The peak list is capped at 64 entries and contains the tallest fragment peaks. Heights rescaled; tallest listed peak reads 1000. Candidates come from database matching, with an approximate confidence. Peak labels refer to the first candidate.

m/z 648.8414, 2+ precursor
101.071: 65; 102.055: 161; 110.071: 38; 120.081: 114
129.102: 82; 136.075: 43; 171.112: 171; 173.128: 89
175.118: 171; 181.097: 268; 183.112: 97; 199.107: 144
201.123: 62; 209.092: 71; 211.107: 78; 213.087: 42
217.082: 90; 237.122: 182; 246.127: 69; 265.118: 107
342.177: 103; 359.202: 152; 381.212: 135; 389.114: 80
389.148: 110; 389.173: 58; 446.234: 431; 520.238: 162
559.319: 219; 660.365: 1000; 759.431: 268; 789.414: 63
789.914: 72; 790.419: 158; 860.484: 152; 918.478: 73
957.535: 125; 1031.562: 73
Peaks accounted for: y1 175.118 | y3 359.202 | y4 446.234 | y5 559.319 | y6 660.365 | y7 759.431 | y8 860.484 | y9 957.535 | b2 211.107 | y3-NH3 342.177 | b5-H2O 520.238 | a2 183.112 | PT-CO internal 171.112 | TV-CO internal 173.128 | PT-H2O internal 181.097 | PT internal 199.107 | TV internal 201.123 | Q immonium 101.071 | E immonium 102.055
Assignment: [Gln->pyro-Glu]-QVEPTVTISPSR
Match probability: 0.99
Mods: cyclisation to pyroglutamate on the N-terminus
Formula: C56H93N15O20
Error: -3.0 ppm
Backbone bonds with an ion: 9 of 11
Observed mass: 1295.668 Da

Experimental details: The specimen is from Bos taurus. The sample: strain: TBL20 (BL20 infected with Theileria annulata Hissar); material: extracellular vesicles from culture supernatant; treatment: Theileria annulata infection; time: 12 hours conditioning; medium: RPMI with 20% EV-depleted fetal calf serum; extract: ultracentrifugation EV pellet, tryptic digest. Digestion protease: trypsin. Source instrument: Q Exactive.